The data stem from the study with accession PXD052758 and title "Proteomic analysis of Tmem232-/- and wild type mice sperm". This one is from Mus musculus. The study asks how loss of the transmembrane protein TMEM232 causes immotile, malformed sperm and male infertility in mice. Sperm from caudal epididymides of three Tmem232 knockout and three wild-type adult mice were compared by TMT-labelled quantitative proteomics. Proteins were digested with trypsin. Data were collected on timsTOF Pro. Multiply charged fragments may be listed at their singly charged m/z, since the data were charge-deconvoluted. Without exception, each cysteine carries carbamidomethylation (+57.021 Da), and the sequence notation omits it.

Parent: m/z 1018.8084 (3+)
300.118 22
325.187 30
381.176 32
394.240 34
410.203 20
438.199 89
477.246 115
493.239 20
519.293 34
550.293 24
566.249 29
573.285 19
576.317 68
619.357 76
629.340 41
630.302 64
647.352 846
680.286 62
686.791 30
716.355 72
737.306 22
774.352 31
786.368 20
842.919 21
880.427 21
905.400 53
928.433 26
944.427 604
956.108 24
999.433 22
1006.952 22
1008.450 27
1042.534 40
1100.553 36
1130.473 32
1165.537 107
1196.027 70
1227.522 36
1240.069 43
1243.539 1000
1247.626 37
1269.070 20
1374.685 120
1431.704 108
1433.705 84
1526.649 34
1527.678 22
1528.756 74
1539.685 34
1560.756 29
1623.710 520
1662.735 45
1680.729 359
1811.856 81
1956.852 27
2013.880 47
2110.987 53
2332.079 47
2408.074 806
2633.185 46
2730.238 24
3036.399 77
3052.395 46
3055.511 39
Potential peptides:
1) GLPGPPGAP(+15.99)GPQGFQGPPGEP(+15.99)GEP(+15.99)GGSGPM(+15.99)GPR, probability 40%
2) GLPGPPGAP(+15.99)GPQGFQGPPGEP(+15.99)GEP(+15.99)GGSGP(+15.99)MGPR, probability 15%
3) GLPGPPGAP(+15.99)GPQGFQGPPGEP(+15.99)GEP(+15.99)GGSGPMGP(+15.99)R, probability 15%
4) something else, probability 30%
Same sequence; the site is what is uncertain.
Measured neutral mass: 3053.403 Da
Assigned peaks, taking the likeliest candidate: 300.12 = int GEP(+15.99), 325.19 = b4, 381.18 = int PPGE, 477.25 = int PGPPGA, 493.24 = int PPGAP(+15.99)G, 519.29 = b6, 573.29 = y5, 576.32 = b7, 619.36 = a8, 629.34 = b8-H2O, 630.30 = y6, 647.35 = b8, 686.79 = y14²⁺, 774.35 = y8, 880.43 = y10-CH4SO, 944.43 = y10, 1006.95 = y21²⁺, 1042.53 = b12, 1130.47 = y12, 1196.03 = y25-NH3²⁺, 1240.07 = y26²⁺, 1243.54 = y13, 1374.69 = b15, 1431.70 = b16, 1526.65 = y16, 1528.76 = b17, 1623.71 = y17, 1662.74 = y18-H2O, 1680.73 = y18, 1811.86 = b20, 2110.99 = b23, 2408.07 = y25, 2633.19 = y28, 2730.24 = y29